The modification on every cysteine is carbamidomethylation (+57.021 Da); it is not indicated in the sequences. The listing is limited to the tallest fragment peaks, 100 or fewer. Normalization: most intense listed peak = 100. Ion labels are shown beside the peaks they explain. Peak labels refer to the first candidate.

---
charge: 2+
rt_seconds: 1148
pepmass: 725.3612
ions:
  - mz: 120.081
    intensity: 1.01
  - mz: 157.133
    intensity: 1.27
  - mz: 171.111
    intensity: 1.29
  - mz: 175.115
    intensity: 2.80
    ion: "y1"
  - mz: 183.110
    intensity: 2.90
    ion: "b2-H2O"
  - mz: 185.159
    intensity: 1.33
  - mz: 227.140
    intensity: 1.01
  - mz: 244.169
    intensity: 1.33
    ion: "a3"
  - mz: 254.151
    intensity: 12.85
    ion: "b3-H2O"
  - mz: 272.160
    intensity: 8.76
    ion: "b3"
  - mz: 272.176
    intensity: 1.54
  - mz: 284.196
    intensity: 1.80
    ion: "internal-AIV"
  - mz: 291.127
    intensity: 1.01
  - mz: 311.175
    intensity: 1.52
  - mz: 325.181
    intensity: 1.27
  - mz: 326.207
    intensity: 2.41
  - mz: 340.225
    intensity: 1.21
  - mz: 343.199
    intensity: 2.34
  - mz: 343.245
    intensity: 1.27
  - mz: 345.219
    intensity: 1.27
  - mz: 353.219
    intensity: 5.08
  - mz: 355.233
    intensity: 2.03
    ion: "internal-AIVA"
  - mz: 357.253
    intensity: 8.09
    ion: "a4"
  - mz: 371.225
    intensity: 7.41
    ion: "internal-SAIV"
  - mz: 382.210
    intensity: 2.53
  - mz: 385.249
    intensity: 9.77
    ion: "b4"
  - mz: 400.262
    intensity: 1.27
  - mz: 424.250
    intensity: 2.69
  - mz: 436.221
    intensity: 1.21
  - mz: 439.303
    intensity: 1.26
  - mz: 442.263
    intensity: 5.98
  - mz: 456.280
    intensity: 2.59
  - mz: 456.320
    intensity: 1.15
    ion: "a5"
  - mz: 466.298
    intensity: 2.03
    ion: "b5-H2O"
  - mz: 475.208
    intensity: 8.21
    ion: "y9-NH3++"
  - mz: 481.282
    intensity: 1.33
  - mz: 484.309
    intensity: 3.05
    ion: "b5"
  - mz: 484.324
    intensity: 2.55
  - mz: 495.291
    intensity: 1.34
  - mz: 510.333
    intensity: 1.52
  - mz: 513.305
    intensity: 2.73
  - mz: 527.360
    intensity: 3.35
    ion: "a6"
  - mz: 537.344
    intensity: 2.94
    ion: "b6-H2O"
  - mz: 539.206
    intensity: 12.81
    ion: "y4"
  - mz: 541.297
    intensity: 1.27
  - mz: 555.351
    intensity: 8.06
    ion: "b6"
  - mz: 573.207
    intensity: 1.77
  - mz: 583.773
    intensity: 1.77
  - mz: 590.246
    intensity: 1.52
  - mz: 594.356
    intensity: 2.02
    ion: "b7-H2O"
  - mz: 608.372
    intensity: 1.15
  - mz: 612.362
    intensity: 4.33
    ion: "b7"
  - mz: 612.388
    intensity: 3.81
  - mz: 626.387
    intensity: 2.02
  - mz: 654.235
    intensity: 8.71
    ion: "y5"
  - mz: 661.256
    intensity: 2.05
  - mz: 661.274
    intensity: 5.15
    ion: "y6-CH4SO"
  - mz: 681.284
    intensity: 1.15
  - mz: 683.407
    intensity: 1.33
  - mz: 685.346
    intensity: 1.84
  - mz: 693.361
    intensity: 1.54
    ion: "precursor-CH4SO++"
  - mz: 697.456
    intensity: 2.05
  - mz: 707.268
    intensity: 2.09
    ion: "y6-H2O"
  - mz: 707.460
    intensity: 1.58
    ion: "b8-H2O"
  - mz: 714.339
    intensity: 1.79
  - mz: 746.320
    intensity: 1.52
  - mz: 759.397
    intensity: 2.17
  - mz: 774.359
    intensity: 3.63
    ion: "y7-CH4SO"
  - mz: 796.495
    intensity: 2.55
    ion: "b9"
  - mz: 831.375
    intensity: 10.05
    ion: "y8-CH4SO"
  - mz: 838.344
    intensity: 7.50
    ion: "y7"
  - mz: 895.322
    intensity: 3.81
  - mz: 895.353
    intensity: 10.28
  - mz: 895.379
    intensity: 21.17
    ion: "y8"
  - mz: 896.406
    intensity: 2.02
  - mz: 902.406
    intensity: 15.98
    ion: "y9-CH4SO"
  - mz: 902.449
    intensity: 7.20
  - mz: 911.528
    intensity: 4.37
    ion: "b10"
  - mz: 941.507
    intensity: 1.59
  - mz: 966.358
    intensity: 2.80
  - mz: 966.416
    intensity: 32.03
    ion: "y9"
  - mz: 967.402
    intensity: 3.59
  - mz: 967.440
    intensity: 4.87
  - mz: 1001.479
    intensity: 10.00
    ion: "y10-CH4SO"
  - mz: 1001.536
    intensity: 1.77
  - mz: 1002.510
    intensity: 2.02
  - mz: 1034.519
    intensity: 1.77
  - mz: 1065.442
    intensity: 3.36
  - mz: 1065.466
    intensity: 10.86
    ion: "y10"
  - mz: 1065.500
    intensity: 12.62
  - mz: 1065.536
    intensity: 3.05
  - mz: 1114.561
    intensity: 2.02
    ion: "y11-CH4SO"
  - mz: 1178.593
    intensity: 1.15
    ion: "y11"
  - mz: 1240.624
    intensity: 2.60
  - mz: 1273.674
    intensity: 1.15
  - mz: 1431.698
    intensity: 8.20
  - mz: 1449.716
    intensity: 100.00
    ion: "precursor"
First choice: LSAIVAGIADGCM[Oxidation]R
Estimated confidence: 99%
Other candidates: none found
Modifications: oxidation on M13
Formula: C59H104N18O20S2
Calculated monoisotopic mass: 1448.7116 Da
Error: -2.6 ppm
Share of listed intensity explained: 70%
Cleavages seen: 8 of 13
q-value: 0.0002
Order not shown by the fragments: L1-A3, I8-A9, G11-M13

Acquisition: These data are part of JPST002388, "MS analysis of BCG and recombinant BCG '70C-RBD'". Conditions of this sample: organism: Mycobacterium bovis BCG; medium: Sauton medium; extract: SDS-PAGE gel band, in-gel trypsin digest. Digestion was done with trypsin. Source instrument: TripleTOF 5600.